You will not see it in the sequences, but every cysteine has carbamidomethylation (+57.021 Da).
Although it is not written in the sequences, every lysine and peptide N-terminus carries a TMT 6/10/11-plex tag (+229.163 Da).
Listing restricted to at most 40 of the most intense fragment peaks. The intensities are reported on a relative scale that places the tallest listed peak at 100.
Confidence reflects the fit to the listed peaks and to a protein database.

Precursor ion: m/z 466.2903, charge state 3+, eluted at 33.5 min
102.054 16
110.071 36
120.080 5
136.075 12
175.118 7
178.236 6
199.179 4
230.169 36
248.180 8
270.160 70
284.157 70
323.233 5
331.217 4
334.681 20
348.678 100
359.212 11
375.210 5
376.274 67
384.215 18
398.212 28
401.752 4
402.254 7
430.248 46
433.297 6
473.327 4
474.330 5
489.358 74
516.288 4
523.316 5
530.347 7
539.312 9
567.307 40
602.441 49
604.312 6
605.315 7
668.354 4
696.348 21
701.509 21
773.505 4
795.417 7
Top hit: EAHEVILK (prob. 99%)
Modified residues: only the fixed ones; Theoretical neutral mass: 1395.8491 Da; Precursor error: -0.1 ppm; Matched intensity: 75%; Cleavages seen: 7 of 7; Measured neutral mass: 1395.849 Da
Ion assignments: 102.054 (imm E), 110.071 (imm H), 230.169 (intact tag), 284.157 (b3++), 331.217 (a1), 348.678 (b4++), 359.212 (b1), 376.274 (y1), 398.212 (b5++), 402.254 (a2), 430.248 (b2), 489.358 (y2), 539.312 (a3), 567.307 (b3), 602.441 (y3), 668.354 (a4), 696.348 (b4), 701.509 (y4), 795.417 (b5)

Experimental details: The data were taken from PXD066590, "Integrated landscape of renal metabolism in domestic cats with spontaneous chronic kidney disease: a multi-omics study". The biological material was derived from Felis catus. Proteins were digested with trypsin. Spectra from Orbitrap Fusion Lumos.